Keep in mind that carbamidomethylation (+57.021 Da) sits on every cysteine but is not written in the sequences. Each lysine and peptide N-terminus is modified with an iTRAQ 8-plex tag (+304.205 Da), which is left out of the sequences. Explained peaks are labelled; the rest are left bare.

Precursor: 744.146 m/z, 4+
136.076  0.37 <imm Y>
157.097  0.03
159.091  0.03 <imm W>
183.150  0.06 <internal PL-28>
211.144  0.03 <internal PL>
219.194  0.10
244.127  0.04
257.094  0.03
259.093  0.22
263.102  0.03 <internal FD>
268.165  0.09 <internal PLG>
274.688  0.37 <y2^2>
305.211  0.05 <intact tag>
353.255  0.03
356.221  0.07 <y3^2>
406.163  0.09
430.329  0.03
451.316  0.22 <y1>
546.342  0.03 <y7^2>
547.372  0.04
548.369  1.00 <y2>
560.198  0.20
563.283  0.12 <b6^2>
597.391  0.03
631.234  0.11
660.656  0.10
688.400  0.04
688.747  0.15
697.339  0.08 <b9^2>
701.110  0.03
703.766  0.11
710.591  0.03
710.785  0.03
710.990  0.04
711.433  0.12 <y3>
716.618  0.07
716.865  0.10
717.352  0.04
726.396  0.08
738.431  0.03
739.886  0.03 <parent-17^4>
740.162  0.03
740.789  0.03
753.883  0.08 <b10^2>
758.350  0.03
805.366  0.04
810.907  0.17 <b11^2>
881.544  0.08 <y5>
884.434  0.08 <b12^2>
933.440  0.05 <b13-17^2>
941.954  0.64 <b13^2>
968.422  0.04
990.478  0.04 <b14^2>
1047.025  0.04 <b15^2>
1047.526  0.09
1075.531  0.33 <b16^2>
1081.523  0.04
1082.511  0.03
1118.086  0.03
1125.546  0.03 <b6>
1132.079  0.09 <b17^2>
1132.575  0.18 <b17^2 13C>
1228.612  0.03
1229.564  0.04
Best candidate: TDDRWFPGNLNFDPLGLYPK
Certainty: 0.99
Elemental formula: C125[13C]14H205N33[15N]2O37 | Matched intensity: 67% | Organism: Phaeodactylum tricornutum | Neutral mass: 2972.555 Da | Residues whose order the peaks leave open: T1-F6, P7-N9

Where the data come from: In terms of species, the sample is from Phaeodactylum tricornutum. Recorded for this sample: material: cells. Enzyme: trypsin. Instrument used: LTQ Orbitrap Velos.